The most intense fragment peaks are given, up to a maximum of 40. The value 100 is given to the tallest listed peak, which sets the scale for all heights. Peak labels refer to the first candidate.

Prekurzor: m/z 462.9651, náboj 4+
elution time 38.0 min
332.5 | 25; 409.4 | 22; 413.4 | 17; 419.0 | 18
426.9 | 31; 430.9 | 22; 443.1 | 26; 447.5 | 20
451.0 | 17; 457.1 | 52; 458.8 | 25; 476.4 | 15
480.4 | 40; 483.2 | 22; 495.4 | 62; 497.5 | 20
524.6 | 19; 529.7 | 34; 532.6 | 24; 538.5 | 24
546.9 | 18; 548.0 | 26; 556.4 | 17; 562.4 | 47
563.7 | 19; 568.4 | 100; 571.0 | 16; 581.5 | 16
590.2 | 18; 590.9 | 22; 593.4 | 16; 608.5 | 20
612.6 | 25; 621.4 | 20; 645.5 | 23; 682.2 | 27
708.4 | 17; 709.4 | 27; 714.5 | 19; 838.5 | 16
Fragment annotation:
332.5,y(3) +GKK
495.4,y(4) +Y
608.5,y(5) +L
709.4,y(6) +T
838.5,y(7) +E
645.5,y(10)++ +YC[+57.0215]K
529.7,y(12)+++ +C[+57.0215]H
571.0,b(8)++
621.4,b(9)++ +T
497.5,b(7)-H2O++
568.4,y(13)+++ or b(13)+++
458.8,parent-H2O++++
Ranking:
* FDC[+57.0215]HYC[+57.0215]KETLYGKK (99%)
Chemical formula: C82H121N21O24S2; Monoisotopic mass: 1847.8335 Da; Error: -1.2 ppm; Intensity explained: 37%; Backbone bonds with an ion: 7 of 13; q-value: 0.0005; From protein: Four and a half LIM domains protein 2 (FHL2, A0A6J0STJ7); Position in protein: 5-18

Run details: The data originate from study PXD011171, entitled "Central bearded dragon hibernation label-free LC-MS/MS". The material is from Pogona vitticeps. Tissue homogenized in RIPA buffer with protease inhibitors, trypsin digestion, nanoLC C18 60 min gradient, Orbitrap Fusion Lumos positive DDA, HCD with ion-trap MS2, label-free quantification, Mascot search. Cleavage enzyme: trypsin. The peptides were measured on Orbitrap Fusion Lumos. Fragment m/z values are accurate only to about 0.5.